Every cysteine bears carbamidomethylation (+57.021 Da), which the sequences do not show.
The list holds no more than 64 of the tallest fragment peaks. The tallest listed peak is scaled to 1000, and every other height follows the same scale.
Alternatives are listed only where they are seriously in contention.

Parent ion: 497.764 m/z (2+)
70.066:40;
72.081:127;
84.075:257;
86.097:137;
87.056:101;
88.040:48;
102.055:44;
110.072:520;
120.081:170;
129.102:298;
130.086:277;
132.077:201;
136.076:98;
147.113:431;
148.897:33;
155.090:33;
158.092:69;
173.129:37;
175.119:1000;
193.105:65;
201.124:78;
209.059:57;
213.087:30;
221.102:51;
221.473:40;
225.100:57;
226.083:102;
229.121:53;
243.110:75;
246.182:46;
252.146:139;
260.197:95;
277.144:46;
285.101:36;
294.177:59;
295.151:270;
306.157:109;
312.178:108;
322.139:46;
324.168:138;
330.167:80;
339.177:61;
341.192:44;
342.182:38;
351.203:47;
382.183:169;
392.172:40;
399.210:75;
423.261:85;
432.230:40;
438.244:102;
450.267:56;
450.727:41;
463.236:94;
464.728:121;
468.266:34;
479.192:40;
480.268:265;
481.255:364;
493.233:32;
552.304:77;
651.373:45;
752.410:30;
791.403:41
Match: NQTVEYIK, probability 99%
Formula: C44H71N11O15
Monoisotopic mass: 993.5131 Da
Bond coverage: 6 of 7
Neutral mass: 993.513 Da
Peaks accounted for: 147.113 y1, 260.197 y2, 423.261 y3, 552.304 y4, 651.373 y5, 243.110 b2, 129.102 y1-H2O, 130.086 y1-NH3, 432.230 y7-NH3²⁺, 225.100 b2-H2O, 226.083 b2-NH3, 87.056 a1, 330.167 internal TVE, 493.233 internal TVEY, 72.081 imm(V), 86.097 imm(L/I), 102.055 imm(E), 136.076 imm(Y)

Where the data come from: Species listed for the study: Streptococcus pneumoniae TIGR4 and Streptococcus pneumoniae D39. Experimental condition: strain: TIGR4; genotype: wild type; material: cell lysate; extract: size-exclusion fractions 4-5, >10 kDa, SDS-PAGE band. The protease used was trypsin. The peptides were measured on Q Exactive HF.